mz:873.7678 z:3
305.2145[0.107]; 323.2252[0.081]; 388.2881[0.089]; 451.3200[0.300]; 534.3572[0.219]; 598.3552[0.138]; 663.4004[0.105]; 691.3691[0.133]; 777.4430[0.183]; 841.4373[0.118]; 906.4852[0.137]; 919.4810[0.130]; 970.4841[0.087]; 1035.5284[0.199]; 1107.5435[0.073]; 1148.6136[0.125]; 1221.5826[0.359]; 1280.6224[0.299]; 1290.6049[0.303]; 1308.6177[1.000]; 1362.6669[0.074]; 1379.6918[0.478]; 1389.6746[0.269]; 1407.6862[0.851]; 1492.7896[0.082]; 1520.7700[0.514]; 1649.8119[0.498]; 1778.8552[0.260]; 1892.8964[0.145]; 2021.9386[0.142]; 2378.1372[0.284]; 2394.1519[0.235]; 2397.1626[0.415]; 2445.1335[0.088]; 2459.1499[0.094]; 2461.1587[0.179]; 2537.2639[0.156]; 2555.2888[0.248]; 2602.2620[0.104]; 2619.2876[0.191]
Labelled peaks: y(1) 451.32, y(2) 598.36, y(4) 841.44, y(5) 970.48, b(3) 691.37, b(5) 919.48, b(7) 1107.54, b(8) 1221.58, b(9) 1308.62, b(10) 1407.69, b(11) 1520.77, b(12) 1649.81, b(13) 1778.86, b(14) 1892.90, b(15) 2021.94, y(2)-CH4SO 534.36, y(3)-CH4SO 663.40, y(4)-CH4SO 777.44, y(5)-CH4SO 906.49, y(6)-CH4SO 1035.53, y(7)-CH4SO 1148.61, b(9)-H2O 1290.60, b(10)-H2O 1389.67, a(9) 1280.62, a(10) 1379.69, p 2619.29, whole tag 305.21
Peptide candidates:
1) (+304.21)-N(+0.98)RDVEMGNSVIEENEM(+15.99)K(+304.21)	uncertain
2) (+304.21)-NR(+0.98)DVEMGNSVIEENEM(+15.99)K(+304.21)	outside chance
Localization is not certain.
Measured neutral mass: 2618.282 Da

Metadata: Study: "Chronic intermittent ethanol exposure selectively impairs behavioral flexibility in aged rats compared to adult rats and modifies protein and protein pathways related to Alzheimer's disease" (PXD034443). Sample species: Rattus norvegicus. Experimental condition: material: hippocampus; time: aged (70 weeks old at start); tmt mix: ethanol gavage and water gavage rats; fraction: 8. Protease used: trypsin. Tandem mass spectra were obtained on Q Exactive HF.